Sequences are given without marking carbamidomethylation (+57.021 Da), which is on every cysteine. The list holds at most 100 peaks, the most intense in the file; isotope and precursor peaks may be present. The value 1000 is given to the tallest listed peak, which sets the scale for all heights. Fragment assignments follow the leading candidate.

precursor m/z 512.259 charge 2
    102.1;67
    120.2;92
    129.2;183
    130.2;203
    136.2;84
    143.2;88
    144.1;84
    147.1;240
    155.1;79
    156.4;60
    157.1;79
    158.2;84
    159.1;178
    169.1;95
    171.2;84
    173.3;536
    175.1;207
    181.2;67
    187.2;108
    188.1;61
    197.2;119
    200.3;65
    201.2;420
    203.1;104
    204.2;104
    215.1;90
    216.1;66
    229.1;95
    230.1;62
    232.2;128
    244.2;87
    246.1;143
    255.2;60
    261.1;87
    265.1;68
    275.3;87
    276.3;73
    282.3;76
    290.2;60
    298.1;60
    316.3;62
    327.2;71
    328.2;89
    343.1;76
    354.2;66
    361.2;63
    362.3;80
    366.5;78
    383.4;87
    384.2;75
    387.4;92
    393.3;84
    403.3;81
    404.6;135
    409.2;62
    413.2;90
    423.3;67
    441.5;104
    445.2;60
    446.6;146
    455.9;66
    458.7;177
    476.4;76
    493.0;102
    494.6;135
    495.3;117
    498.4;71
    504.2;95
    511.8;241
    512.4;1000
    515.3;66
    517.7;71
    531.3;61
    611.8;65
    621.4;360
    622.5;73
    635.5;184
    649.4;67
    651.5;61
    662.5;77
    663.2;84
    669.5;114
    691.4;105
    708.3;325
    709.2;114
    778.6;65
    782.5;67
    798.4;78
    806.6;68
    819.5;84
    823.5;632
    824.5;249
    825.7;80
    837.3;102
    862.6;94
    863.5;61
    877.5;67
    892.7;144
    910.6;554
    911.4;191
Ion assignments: y1 +K at 147.1, y2 +V at 246.1, y3 +F at 393.3, y6 +GGN at 621.4, y7 +S at 708.3, y8 +N(deam) at 823.5, y9 +S at 910.6, b2 +LS at 201.2, b3 +N(deam) at 316.3, b4 +S at 403.3, b9 at 877.5, y1-H2O at 129.2, b3-H2O at 298.1, a2 at 173.3, imm(F) at 120.2, y6 iso1 at 622.5, y7 iso1 at 709.2, y8 iso1 at 824.5, y9 iso1 at 911.4
Interpretation: LSN(deam)SGGNFVK
Estimated probability: 0.90
Alternatives: LSNSGGN(deam)FVK (0.10)
Too few site-determining ions to place the modification firmly.
Modified residues: deamidation on N3
Chemical formula: C44H70N12O16
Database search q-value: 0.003
Taxon: Deinococcus radiodurans

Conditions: Enzyme: trypsin. Fragmentation | HCD. Low-resolution MS/MS; allow 0.5 m/z on fragment masses.